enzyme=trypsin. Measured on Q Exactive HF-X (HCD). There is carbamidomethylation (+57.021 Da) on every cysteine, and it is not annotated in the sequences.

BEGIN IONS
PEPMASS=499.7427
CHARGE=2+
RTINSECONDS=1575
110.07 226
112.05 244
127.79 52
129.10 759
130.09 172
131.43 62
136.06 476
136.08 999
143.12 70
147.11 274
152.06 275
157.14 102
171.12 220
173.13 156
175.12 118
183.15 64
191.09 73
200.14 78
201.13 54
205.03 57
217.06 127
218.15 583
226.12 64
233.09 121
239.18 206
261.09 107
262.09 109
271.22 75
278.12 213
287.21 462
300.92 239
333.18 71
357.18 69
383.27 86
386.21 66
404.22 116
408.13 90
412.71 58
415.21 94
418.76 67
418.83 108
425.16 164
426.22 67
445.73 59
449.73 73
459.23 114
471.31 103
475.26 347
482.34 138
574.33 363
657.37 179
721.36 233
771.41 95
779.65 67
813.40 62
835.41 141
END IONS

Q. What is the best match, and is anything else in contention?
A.
1. YNM[Oxidation]VAADAK (prob. 99%)

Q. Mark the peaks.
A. y(1) (147.11), y(2) (218.15), y(3) (333.18), y(4) (404.22), y(5) (475.26), y(6) (574.33), y(7) (721.36), y(8) (835.41), b(2) (278.12), b(3) (425.16), y(1)-H2O (129.10), y(1)-NH3 (130.09), y(2)-H2O (200.14), y(2)-NH3 (201.13), y(4)-H2O (386.21), y(7)-CH4SO (657.37), y(8)-CH4SO (771.41), b(2)-NH3 (261.09), b(3)-NH3 (408.13), internal-VAAD (357.18), imm. Y (136.08)

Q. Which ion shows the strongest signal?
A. Peak at m/z 136.08, assigned imm. Y: the immonium ion of tyrosine.

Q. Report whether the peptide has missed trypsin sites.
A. None were missed.

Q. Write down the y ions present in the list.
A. y1, y2, y3, y4, y5, y6, y7 and y8.